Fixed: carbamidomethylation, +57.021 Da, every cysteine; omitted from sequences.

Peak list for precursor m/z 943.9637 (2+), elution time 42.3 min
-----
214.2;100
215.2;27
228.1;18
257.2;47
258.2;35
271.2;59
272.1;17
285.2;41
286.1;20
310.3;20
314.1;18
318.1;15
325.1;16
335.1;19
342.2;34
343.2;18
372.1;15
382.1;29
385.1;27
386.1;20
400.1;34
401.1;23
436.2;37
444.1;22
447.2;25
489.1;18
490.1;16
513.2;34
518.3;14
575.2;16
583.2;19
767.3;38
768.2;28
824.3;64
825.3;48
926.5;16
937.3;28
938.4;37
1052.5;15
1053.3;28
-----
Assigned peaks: 335.1 [y_3 +STK], 436.2 [y_4 +T], 583.2 [y_5 +F], 767.3 [y_7 +PS], 824.3 [y_8 +G], 937.3 [y_9 +L], 1052.5 [y_10 +D], 214.2 [b_2 +NV], 271.2 [b_3 +G], 342.2 [b_4 +A], 489.1 [b_5 +F], 318.1 [y_3-NH3], 325.1 [b_4-NH3], 314.1 [a_4]
Potential peptides:
- NVGAFSTGTDLGPSFTSTK (99%)
Modifications: none
Elemental formula: C82H127N21O30
Calculated monoisotopic mass: 1885.9058 Da
Precursor mass error: +3.7 ppm
Matched intensity: 42%
Bonds covered: 11 of 18
Taxon: Bacillus subtilis

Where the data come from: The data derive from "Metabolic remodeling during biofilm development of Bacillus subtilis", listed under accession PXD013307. The sample derives from Bacillus subtilis subsp. subtilis NCIB 3610 = ATCC 6051 = DSM 10. Sample details: strain: NCIB 3610; material: pellicle biofilm cells; time: 32 h. The proteins had been digested by trypsin. Dissociation method: HCD. Fragments were measured at unit resolution, so match them within 0.5 m/z.